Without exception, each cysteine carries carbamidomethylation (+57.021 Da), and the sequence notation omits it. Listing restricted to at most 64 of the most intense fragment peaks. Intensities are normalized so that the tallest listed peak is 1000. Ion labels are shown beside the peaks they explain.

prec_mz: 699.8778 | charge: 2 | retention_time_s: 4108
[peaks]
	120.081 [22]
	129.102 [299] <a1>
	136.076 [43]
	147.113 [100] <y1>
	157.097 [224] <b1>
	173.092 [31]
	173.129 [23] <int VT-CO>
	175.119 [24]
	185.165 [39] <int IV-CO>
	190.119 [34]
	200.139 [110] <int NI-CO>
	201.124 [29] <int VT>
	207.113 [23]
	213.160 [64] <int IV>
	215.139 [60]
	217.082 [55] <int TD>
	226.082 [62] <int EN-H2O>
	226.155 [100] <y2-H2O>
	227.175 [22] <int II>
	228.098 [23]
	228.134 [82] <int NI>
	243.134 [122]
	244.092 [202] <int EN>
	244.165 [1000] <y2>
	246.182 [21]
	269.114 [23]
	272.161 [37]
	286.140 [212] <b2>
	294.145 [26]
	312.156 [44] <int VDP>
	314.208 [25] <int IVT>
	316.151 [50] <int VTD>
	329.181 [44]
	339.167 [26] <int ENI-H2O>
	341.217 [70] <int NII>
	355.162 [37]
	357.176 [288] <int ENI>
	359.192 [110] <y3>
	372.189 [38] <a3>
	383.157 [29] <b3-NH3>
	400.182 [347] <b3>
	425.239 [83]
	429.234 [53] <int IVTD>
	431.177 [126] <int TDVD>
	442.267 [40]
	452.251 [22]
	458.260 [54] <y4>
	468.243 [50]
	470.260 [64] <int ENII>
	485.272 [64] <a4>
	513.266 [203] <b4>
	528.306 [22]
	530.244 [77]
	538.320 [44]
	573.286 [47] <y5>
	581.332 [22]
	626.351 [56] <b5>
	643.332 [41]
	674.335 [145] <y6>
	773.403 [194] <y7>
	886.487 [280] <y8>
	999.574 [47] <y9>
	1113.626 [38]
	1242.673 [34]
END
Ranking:
1. [Carbamyl]-LENIIVTDVDPK: 99%
Formula: C61H103N15O22 | Theoretical neutral mass: 1397.7402 Da | Error: +0.6 ppm | Bond coverage: 11 of 11 | Taxon: Homo sapiens | Neutral mass: 1397.741 Da

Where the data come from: Sample origin: Homo sapiens. Proteolysis was carried out with trypsin. Fragmentation mode: HCD.